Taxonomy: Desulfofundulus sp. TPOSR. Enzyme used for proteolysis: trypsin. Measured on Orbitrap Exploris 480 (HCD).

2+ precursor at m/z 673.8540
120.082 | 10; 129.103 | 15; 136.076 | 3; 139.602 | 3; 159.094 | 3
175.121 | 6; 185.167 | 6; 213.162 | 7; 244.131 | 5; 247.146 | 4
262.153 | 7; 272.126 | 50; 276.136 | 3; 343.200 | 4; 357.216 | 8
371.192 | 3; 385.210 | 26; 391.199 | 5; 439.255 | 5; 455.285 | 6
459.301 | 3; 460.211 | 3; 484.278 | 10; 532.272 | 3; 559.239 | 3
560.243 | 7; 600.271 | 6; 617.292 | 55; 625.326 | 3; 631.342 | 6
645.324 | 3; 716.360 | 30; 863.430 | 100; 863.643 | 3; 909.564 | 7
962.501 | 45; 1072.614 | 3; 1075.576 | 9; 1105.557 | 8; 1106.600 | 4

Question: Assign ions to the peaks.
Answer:
120.082: F immonium
175.121: y1
185.167: internal-VL-CO
213.162: internal-VL
244.131: a3
247.146: internal-VF
262.153: y2
272.126: b3
357.216: a4
385.210: b4
391.199: y3
459.301: internal-VLVF
484.278: b5
600.271: y5-NH3
617.292: y5
631.342: b6
716.360: y6
863.430: y7
962.501: y8
1075.576: y9

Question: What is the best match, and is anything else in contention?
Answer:
- GDVLVFVPEESR | 99%

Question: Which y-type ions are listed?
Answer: y1, y2, y3, y5, y6, y7, y8 and y9.

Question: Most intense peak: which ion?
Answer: The ion observed at m/z 863.430 is y7. It represents the last 7 residues (FVPEESR), charge 1+.